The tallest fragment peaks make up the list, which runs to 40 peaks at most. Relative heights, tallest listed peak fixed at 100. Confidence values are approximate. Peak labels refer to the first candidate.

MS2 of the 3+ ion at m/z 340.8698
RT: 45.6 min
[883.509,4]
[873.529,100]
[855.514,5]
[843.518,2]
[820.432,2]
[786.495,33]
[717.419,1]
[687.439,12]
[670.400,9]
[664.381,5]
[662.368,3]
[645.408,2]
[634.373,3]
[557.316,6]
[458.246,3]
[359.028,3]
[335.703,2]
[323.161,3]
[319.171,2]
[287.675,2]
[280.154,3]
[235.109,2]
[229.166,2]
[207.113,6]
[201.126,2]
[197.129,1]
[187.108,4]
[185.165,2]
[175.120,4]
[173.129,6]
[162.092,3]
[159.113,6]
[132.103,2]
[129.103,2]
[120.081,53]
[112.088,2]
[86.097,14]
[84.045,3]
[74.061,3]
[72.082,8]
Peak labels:
- 72.082: imm. V
- 86.097: imm. L/I
- 112.088: imm. R-NH3
- 120.081: imm. F
- 159.113: SV-CO internal
- 175.120: y1
- 187.108: SV internal
- 207.113: a2
- 235.109: b2
- 287.675: y5++
- 319.171: y3
- 335.703: y6-NH3++
- 458.246: y4-NH3
- 557.316: y5-NH3
- 670.400: y6-NH3
- 687.439: y6
- 786.495: y7
- 855.514: y8-H2O
- 873.529: y8
Candidates, best first:
  FSVLVRGSR - 99%
Modified residues: none; Molecular formula: C45H77N15O12; Theoretical neutral mass: 1019.5876 Da; Error: -0.0 ppm; Source protein: 18S rRNA (guanine-N(7))-methyltransferase (BUD23, O43709); Position in protein: 150-158; Taxon: Homo sapiens; Precursor neutral mass: 1019.588 Da; Order not fixed by the main ion series: V5-R6, G7-S8

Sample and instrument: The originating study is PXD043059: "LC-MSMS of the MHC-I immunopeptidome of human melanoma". Organism: Homo sapiens. The sample: extract: MHC class I immunoprecipitated peptides. Peptides analyzed as is, no protease digest. Mass spectrometer used: orbitrap.